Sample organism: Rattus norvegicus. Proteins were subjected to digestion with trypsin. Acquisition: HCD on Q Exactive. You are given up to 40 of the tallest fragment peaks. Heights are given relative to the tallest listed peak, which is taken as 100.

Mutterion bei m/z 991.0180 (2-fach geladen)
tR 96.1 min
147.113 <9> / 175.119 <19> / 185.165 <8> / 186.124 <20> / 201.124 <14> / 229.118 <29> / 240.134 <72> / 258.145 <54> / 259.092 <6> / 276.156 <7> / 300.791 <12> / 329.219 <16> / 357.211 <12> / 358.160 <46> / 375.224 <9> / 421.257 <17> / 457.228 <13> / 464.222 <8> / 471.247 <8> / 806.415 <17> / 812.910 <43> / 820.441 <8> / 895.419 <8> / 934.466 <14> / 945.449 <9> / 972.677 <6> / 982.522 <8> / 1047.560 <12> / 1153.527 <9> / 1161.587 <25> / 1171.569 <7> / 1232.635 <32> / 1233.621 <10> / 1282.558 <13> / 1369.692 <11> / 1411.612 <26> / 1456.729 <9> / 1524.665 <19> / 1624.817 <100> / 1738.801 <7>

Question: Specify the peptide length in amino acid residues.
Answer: Peptide length = 19 residues.

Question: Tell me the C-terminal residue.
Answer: R, that is, arginine.

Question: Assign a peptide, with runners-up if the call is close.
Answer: GSLVPASHANLQAAQDFVR
Probability correct: 0.99

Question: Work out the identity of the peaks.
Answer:
175.119 y1
201.124 int. SL
240.134 b3-18
258.145 b3
329.219 a4
357.211 b4
421.257 y3
464.222 int. PASHA
806.415 y7
812.910 y15^2+
820.441 b9
934.466 b10
1047.560 b11
1161.587 y10
1232.635 y11
1369.692 y12
1456.729 y13
1624.817 y15

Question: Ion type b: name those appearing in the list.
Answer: b3, b4, b9, b10 and b11.

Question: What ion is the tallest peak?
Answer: m/z 1624.817 is y15: the last 15 residues (PASHANLQAAQDFVR), charge 1+.

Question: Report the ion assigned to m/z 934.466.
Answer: For m/z 934.466, the assignment is b10: the first 10 residues (GSLVPASHAN), charge 1+.